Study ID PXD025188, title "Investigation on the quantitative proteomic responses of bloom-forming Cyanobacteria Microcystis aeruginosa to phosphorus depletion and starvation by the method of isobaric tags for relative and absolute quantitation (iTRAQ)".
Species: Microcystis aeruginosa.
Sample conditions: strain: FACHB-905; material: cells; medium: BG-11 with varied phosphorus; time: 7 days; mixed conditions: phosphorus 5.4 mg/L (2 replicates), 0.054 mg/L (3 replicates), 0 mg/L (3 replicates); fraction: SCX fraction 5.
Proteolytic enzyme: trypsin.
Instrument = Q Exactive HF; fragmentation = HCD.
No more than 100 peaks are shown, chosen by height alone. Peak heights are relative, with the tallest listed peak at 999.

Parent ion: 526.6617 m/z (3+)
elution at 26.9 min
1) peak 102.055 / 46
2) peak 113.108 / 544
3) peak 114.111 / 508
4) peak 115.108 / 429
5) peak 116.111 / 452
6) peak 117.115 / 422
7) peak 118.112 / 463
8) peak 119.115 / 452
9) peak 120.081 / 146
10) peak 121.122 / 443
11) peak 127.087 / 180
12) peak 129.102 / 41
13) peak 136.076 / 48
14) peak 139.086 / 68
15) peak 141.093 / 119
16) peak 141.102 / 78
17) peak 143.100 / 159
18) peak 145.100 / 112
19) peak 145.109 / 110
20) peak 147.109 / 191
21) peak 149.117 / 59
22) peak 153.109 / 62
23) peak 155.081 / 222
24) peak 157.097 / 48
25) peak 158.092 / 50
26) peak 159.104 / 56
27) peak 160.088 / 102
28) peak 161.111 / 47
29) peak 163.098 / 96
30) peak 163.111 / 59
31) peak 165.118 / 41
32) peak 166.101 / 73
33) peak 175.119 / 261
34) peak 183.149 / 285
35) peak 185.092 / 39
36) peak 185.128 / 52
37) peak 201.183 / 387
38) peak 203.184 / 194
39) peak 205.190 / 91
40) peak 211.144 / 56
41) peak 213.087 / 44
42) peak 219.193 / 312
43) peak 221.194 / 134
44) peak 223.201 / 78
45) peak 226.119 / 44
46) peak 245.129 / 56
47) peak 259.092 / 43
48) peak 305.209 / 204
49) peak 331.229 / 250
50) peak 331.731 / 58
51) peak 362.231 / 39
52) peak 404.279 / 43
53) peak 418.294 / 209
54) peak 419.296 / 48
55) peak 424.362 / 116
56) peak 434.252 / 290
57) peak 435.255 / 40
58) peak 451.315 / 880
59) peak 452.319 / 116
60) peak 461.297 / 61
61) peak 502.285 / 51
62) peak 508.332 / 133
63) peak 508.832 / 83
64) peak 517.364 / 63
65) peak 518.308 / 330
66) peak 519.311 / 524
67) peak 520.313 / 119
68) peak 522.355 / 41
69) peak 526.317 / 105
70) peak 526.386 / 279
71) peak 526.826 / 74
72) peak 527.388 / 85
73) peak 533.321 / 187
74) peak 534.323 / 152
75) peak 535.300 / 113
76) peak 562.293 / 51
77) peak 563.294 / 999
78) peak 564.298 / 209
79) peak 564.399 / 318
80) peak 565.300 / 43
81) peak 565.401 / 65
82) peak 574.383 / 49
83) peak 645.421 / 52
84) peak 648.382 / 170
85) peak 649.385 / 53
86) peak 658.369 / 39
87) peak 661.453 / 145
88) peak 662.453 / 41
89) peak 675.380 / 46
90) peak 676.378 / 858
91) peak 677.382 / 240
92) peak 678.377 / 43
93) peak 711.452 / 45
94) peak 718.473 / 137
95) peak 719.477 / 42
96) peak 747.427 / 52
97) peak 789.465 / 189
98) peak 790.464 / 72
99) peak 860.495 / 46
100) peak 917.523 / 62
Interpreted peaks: [(102.055, "imm(E)"), (113.108, "reporter ion"), (114.111, "reporter ion"), (115.108, "reporter ion"), (116.111, "reporter ion"), (117.115, "reporter ion"), (118.112, "reporter ion"), (119.115, "reporter ion"), (121.122, "reporter ion"), (226.119, "AGP internal"), (305.209, "cleaved tag"), (331.229, "y3^2"), (331.731, "y3^2+i"), (434.252, "b1"), (435.255, "b1+i"), (451.315, "y1"), (452.319, "y1+i"), (535.300, "a2"), (563.294, "b2"), (564.298, "b2+i"), (564.399, "y2"), (565.300, "b2+2i"), (565.401, "y2+i"), (648.382, "a3"), (649.385, "a3+i"), (658.369, "b3-H2O"), (661.453, "y3"), (662.453, "y3+i"), (676.378, "b3"), (677.382, "b3+i"), (718.473, "y4"), (719.477, "y4+i"), (789.465, "b4"), (790.464, "b4+i"), (860.495, "b5"), (917.523, "b6")]
Peptide: [iTRAQ8plex]-EEIIAGPLK[iTRAQ8plex] (0.99)
Molecular formula: C58[13C]14H124N16[15N]2O20 | Monoisotopic mass: 1576.9650 Da | Mass error: -1.1 ppm | Intensity explained: 57% | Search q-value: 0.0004 | Protein: Bicarbonate transport system substrate-binding protein (MAE_19990, B0JXJ4) | Location: 326-334 | Species: Microcystis aeruginosa | Observed mass: 1576.963 Da